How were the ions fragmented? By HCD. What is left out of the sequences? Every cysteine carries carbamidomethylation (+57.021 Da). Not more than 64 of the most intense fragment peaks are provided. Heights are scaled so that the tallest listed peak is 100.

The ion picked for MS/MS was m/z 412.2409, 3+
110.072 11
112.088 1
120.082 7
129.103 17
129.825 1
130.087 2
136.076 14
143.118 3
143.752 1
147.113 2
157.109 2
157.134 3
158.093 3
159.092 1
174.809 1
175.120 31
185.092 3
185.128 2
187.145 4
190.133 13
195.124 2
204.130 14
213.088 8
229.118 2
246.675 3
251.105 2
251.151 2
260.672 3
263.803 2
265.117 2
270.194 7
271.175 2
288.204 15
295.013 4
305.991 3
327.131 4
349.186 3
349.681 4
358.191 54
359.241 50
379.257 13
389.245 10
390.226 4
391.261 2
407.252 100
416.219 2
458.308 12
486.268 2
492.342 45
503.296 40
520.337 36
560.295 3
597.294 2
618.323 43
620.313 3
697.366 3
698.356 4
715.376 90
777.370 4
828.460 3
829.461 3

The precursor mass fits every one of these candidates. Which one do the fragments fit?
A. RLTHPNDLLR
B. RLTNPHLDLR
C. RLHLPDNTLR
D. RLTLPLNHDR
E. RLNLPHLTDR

Choice C, RLHLPDNTLR. Matched fragment ions of the b and y series: 3 for A, 3 for B, 12 for C, 2 for D and 2 for E.

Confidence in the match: very strong, 99%
Assignments: 110.07 is immonium H, 112.09 is immonium R-NH3, 157.11 is y1-H2O, 158.09 is y1-NH3, 175.12 is y1, 185.09 is internal PD-CO, 195.12 is b3-H2O^2+, 204.13 is b3^2+, 213.09 is internal PD, 251.15 is internal LH, 260.67 is b4^2+, 270.19 is b2, 271.18 is y2-NH3, 288.20 is y2, 327.13 is internal PDN, 349.19 is y6-H2O^2+, 349.68 is y6-NH3^2+, 358.19 is y6^2+, 379.26 is a3, 390.23 is b3-NH3, 407.25 is b3, 486.27 is y4-NH3, 492.34 is a4, 503.30 is y4, 520.34 is b4, 618.32 is y5, 697.37 is y6-H2O, 715.38 is y6, 828.46 is y7